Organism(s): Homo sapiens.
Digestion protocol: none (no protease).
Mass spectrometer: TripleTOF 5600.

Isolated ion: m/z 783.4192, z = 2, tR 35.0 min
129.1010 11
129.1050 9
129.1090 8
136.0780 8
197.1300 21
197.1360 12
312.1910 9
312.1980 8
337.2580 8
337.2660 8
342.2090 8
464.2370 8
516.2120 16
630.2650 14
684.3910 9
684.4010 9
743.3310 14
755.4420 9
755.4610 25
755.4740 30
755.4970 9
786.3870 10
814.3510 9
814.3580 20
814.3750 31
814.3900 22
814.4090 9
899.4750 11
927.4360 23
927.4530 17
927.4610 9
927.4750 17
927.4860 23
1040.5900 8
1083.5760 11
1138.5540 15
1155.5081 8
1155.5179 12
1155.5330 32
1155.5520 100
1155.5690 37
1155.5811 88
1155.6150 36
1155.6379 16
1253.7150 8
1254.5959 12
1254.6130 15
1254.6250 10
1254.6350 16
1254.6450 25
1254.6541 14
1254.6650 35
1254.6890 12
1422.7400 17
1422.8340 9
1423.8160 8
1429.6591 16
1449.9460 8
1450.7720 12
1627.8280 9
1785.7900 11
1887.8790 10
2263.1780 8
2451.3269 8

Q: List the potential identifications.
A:
1. REDDNIAIIDVPVP | almost certain, 99%

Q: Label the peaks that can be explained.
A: y3 312.1910; b4 516.2120; b5 630.2650; b6 743.3310; b7 814.3750; b8 927.4530; b8^2 464.2370; b10 1155.5690; b11 1254.6350; b13 1450.7720; y2-H2O 197.1300; b10-NH3 1138.5540; a1 129.1090; a7 786.3870; a8 899.4750

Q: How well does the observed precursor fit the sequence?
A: Error in ppm: +9.0 (calculated m/z 783.4121).

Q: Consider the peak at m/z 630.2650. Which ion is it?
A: Peak m/z 630.2650 -> b5: the first 5 residues (REDDN), charge 1+.

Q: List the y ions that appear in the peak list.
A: y3.